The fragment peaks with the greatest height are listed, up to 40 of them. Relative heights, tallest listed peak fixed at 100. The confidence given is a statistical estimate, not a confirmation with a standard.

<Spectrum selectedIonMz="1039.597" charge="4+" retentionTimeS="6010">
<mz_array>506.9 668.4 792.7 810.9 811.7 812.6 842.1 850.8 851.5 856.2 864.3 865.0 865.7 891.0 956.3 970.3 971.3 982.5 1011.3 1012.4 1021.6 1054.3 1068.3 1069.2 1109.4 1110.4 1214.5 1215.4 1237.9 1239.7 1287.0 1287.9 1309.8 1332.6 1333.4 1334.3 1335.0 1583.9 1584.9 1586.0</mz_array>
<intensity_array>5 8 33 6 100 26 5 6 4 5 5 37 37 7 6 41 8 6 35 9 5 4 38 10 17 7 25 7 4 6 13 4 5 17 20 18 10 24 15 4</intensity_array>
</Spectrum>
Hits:
- (+304.21)-TYVSLNQEGK(+304.21)PLPVPQLVPETEDEK(+304.21)K(+304.21)	90%
PTMs: a TMTpro tag on the N-terminus, a TMTpro tag on K10, a TMTpro tag on K25 and a TMTpro tag on K26; Theoretical neutral mass: 4154.3621 Da; Explained intensity: 49%; Protein: Cytosolic acyl coenzyme A thioester hydrolase (Acot7, Q64559); Peptide ends: one end was not made by the enzyme; Order not fixed by the main ion series: T1-V3, S4-N6, Q7-K10, P11-L12, P13-V14, P15-L17, E20-D23, E24-K26
Peak identities:
- y3 2+, 506.9
- y8, 1583.9
- y8 2+, 792.7
- y9 2+, 842.1
- y12 2+, 1011.3
- y14 2+, 1109.4
- y16 2+, 1214.5
- b3, 668.4
- b6, 982.5
- b10 2+, 865.0
- b12 2+, 970.3
- b14 2+, 1068.3
- b18 2+, 1287.0
- b19 2+, 1335.0
- y8 isotope, 1584.9

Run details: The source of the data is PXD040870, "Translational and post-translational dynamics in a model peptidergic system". Species sampled: Rattus norvegicus. Recorded for this sample: strain: Sprague Dawley; material: supraoptic nucleus (neuronal cell bodies); group: treatments mixed within TMT plex: control and 48 h water deprivation; fraction: 12. Digested with trypsin. Mass spectrometer Orbitrap Fusion Lumos, fragmentation CID. Fragment masses are of low resolution, good to about 0.5 m/z.